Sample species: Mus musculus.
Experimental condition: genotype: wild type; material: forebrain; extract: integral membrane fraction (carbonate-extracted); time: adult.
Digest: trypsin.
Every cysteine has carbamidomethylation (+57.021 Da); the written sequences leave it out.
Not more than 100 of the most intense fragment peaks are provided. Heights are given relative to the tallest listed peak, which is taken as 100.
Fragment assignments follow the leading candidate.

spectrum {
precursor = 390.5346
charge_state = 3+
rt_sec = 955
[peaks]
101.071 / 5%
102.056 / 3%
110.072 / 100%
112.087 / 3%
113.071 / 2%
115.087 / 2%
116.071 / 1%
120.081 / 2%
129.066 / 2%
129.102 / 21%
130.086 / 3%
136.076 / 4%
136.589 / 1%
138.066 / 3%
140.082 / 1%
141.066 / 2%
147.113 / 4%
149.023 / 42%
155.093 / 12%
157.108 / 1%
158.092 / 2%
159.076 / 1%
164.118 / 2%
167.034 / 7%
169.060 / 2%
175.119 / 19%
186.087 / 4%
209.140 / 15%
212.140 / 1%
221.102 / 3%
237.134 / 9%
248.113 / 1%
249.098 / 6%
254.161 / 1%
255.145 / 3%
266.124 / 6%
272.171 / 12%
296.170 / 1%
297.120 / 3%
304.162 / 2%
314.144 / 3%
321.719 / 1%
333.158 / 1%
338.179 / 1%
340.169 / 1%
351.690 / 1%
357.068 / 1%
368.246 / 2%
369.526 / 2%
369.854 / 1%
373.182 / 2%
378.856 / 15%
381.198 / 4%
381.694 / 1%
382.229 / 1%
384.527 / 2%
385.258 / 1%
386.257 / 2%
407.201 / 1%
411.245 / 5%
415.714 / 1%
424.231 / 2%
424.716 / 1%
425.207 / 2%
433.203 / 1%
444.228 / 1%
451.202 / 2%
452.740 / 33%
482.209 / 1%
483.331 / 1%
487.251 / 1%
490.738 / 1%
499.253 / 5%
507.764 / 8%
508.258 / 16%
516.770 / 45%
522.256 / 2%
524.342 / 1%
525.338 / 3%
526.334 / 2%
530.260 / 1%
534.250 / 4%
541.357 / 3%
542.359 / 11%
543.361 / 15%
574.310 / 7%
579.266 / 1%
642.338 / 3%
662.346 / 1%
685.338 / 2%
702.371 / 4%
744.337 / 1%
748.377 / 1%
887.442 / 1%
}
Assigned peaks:
101.071,imm Q
110.072,imm H
112.087,imm R-NH3
136.076,imm Y
136.589,y2(2+)
157.108,y1-H2O
158.092,y1-NH3
175.119,y1
186.087,QG internal
248.113,b2-H2O
249.098,b2-NH3
254.161,y2-H2O
255.145,y2-NH3
266.124,b2
272.171,y2
296.170,y4(2+)
314.144,QGQ internal
351.690,y5-NH3(2+)
384.527,precursor-H2O(3+)
411.245,y3-NH3
415.714,y6-NH3(2+)
424.231,y6(2+)
444.228,y7-NH3(2+)
451.202,b4
452.740,y7(2+)
508.258,y8-NH3(2+)
516.770,y8(2+)
574.310,y4-NH3
579.266,b5
702.371,y5-NH3
887.442,y7-NH3
Best hit: HQGQQYRPR
Estimated confidence: 0.99
Modified residues: none
Formula: C49H76N20O14
Calculated monoisotopic mass: 1168.5850 Da
Mass error: -2.6 ppm
Protein's organism: Mus musculus
Precursor neutral mass: 1168.582 Da
Order not shown by the fragments: Y6-R7